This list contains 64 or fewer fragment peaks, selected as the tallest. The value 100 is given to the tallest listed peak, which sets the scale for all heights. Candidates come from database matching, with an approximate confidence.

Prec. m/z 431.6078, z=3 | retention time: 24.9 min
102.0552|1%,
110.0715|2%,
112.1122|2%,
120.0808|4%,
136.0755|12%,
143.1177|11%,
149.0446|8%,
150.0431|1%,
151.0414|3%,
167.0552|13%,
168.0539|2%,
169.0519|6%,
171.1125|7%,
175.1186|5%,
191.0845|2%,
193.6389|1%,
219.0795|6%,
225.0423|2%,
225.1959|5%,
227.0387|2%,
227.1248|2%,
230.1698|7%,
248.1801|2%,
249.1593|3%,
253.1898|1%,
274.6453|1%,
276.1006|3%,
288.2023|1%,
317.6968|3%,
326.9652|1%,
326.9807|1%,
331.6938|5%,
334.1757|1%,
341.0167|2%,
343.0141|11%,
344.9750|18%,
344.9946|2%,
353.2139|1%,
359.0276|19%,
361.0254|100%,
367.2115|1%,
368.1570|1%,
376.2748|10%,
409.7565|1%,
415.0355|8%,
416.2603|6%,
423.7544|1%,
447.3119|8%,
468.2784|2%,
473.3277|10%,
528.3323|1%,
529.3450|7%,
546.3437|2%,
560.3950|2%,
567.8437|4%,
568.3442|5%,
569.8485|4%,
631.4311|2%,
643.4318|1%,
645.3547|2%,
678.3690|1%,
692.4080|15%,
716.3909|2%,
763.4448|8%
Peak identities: 376.2748 is y1 +K[TMT6plex]; 447.3119 is y2 +A; 560.3950 is y3 +L; 631.4311 is y4 +A; 193.6389 is b1²⁺ +[TMT6plex]-R; 331.6938 is b3²⁺ +FE; 367.2115 is b4²⁺ +A; 423.7544 is b5²⁺ +L; 645.3547 is b3-NH3; 716.3909 is b4-NH3; 102.0552 is imm E; 120.0808 is imm F; 230.1698 is intact tag
Interpretation: [TMT6plex]-RFEALAK[TMT6plex], highly likely
Modified residues: a TMT 6/10/11-plex tag on the N-terminus and a TMT 6/10/11-plex tag on K7
Theoretical neutral mass: 1291.8018 Da
Precursor error: -0.2 ppm
Neutral mass: 1291.802 Da
Order not fixed by the main ion series: F2-E3

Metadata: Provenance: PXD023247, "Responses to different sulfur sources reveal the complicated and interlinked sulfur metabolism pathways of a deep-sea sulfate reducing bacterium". This one is from Oceanidesulfovibrio marinus. The sample: run type: fraction series; strain: CS1; material: cells. enzyme=trypsin. Which instrument and fragmentation? Q Exactive Plus and HCD.